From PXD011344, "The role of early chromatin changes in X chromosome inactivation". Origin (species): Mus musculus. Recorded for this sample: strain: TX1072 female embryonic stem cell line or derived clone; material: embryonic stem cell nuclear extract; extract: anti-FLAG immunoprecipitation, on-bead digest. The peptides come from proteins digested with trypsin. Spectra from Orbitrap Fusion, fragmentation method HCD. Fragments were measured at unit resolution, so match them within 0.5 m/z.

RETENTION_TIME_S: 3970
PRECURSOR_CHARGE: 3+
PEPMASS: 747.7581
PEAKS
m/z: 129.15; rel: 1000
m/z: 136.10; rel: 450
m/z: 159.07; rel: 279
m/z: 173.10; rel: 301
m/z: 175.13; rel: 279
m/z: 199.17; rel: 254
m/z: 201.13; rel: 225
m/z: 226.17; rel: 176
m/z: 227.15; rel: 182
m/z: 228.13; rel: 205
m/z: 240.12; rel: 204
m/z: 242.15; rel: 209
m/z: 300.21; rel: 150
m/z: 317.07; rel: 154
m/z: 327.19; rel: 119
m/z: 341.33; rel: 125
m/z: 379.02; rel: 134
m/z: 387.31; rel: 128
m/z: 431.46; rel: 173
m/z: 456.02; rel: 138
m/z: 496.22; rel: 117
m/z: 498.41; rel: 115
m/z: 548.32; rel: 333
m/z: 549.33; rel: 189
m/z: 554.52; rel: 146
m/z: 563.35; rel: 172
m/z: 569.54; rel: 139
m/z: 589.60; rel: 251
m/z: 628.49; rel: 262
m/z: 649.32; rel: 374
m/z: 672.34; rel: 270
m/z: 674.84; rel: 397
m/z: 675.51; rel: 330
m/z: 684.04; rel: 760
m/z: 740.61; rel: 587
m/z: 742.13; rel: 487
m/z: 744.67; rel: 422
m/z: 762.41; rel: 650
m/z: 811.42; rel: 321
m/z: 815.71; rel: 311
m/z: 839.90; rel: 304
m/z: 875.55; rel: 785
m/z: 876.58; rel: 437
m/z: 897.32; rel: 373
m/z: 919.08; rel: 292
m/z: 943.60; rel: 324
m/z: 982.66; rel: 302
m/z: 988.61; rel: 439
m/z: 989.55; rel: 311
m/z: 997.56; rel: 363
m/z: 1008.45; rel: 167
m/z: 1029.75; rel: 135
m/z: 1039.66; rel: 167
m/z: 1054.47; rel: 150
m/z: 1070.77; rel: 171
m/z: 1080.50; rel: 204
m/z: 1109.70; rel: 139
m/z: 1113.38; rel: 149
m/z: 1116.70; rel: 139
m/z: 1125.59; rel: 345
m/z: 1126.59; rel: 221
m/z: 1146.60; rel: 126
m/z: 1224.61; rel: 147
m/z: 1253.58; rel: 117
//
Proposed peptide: QLVRLEEEQKLILTPFER (prob. 0.99)
Mods: none; Precursor mass error: -0.2 ppm; Bonds covered: 11 of 17; Protein match: Large subunit GTPase 1 homolog (Lsg1, Q3UM18); Residues: 142-159; Stretches of unproven order: Q1-L2, R4-E8, F16-E17
Peaks accounted for: y1 (175.13), y3^2+ (226.17), b2 (242.15), b3 (341.33), y4 (548.32), b9-H2O^2+ (554.52), b9^2+ (563.35), y5 (649.32), b11^2+ (684.04), b12^2+ (740.61), prec-H2O^3+ (742.13), y6 (762.41), y7 (875.55), y7 isotope (876.58), y8 (988.61), y8 isotope (989.55), b8 (997.56), y9 (1116.70), b9 (1125.59), b9 isotope (1126.59), b10 (1253.58)